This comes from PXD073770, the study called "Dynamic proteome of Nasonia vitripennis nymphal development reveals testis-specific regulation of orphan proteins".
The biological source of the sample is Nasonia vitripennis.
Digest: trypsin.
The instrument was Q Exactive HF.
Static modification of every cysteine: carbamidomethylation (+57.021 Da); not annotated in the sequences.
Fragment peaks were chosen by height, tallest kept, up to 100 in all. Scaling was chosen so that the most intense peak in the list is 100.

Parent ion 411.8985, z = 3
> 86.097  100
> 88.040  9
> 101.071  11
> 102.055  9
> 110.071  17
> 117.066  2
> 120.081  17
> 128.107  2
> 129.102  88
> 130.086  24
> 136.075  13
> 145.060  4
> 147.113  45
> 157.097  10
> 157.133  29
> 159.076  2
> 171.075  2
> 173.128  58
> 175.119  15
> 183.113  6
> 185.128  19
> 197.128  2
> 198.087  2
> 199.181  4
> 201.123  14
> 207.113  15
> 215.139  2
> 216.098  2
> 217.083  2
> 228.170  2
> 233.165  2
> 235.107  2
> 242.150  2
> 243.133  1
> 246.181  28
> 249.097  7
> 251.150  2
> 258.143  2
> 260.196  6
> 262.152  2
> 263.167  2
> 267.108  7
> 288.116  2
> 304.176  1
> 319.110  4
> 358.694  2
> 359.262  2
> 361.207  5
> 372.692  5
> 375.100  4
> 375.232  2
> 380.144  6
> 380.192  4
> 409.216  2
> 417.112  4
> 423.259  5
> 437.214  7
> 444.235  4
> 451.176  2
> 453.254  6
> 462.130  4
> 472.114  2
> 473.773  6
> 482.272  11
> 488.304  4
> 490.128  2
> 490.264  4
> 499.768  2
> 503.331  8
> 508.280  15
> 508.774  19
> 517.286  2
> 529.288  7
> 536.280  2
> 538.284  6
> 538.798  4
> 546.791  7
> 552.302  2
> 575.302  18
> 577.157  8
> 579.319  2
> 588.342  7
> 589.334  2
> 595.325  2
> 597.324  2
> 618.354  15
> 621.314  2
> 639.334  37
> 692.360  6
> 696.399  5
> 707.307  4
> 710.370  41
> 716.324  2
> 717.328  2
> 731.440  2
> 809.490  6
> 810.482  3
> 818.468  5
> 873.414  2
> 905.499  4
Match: TVQSSIDSLRK
Confidence: very strong, 99%
Modified residues: none; Chemical formula: C51H92N16O19; Error: +1.0 ppm; Explained intensity: 46%; Bonds covered: 7 of 10; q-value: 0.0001; Source protein: C3H1-type domain-containing protein (100115800, A0A7M7ITN3); Taxon: Nasonia vitripennis; Precursor neutral mass: 1232.674 Da; Stretches of unproven order: T1-V2, S8-R10
Annotation: 86.097 Imm-L/I, 88.040 Imm-D, 101.071 Imm-Q, 129.102 y1-H2O, 130.086 y1-NH3, 147.113 y1, 173.128 a2, 183.113 b2-H2O, 201.123 b2, 453.254 y8^2, 503.331 y4, 508.280 y9-H2O^2, 508.774 y9-NH3^2, 517.286 y9^2, 618.354 y5, 731.440 y6, 818.468 y7, 905.499 y8
Further peaks fit a co-eluting peptide: IASEYLK [z=2] - 185.128 b2, 260.196 y2, 423.259 y3, 552.302 y4, 639.334 y5, 710.370 y6